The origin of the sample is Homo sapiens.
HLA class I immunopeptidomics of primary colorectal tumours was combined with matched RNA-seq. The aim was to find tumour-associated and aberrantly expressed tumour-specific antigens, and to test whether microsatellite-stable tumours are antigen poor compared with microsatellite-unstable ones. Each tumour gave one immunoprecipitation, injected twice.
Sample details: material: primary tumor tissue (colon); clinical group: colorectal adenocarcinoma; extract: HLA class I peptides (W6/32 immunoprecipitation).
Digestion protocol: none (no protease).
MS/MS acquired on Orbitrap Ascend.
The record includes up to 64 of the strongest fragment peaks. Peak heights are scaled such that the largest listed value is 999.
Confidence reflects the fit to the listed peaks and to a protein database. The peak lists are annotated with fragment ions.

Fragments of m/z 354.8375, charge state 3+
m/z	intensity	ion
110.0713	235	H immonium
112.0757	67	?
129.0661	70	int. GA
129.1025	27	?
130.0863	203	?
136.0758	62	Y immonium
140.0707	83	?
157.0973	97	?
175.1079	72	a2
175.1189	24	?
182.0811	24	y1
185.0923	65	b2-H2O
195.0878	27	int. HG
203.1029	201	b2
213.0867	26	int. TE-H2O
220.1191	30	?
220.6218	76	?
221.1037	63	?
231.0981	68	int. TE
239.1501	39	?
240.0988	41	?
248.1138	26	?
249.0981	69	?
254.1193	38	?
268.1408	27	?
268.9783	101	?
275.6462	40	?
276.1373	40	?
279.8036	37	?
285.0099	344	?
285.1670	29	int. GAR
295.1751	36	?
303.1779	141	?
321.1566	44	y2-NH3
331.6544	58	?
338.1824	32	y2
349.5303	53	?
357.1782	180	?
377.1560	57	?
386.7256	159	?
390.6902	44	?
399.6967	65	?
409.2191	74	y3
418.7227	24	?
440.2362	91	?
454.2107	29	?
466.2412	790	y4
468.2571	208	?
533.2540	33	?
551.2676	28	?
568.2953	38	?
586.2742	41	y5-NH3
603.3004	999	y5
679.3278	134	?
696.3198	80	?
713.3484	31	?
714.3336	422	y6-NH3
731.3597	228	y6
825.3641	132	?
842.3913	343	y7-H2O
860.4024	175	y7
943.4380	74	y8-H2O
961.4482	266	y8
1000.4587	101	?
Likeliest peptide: TTEQHGARY, high
Chemical formula: C44H67N15O16; Theoretical neutral mass: 1061.4890 Da; Mass error: +1.5 ppm; Bond coverage: 8 of 8; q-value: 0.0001; From protein: Tapasin (TAPBP, O15533); Protein positions: 372-380; Neutral mass: 1061.491 Da